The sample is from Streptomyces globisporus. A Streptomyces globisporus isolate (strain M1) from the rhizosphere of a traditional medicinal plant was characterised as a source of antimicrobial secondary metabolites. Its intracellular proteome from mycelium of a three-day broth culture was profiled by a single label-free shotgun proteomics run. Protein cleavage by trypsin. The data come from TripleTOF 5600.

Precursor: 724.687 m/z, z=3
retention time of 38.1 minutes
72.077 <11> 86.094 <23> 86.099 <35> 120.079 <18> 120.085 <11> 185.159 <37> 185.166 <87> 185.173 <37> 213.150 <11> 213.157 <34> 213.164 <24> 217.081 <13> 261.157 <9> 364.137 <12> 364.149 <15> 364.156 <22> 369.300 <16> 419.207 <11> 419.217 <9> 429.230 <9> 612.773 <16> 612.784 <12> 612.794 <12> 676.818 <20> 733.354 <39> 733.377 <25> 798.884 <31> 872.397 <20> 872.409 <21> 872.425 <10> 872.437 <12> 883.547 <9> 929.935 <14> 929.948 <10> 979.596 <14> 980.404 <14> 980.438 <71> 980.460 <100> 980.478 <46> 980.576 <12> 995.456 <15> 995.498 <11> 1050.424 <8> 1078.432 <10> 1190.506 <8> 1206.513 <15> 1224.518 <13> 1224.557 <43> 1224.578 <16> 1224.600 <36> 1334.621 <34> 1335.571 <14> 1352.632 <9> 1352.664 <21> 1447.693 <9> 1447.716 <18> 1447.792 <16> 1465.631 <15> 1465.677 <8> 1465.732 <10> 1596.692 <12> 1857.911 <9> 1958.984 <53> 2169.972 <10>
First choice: VITDFMLQGGDFTRGDGTGGK
Confidence: very strong
Close rivals: none in contention
PTMs: none
Molecular formula: C93H146N26O32S
Explained intensity: 40%
Fragment assignments: Imm-L/I = 86.094 | Imm-F = 120.079 | a2 = 185.166 | b2 = 213.157 | y3 = 261.157 | int(TDF) = 364.149 | y5 = 419.217 | b4 = 429.230 | y13^2 = 612.784 | y14^2 = 676.818 | y15^2 = 733.354 | y16^2 = 798.884 | y17^2 = 872.409 | y18^2 = 929.935 | y19^2 = 980.438 | y10 = 995.498 | y13 = 1224.557 | y14-18 = 1334.621 | y14-17 = 1335.571 | y14 = 1352.632 | y15-18 = 1447.693 | y15 = 1465.677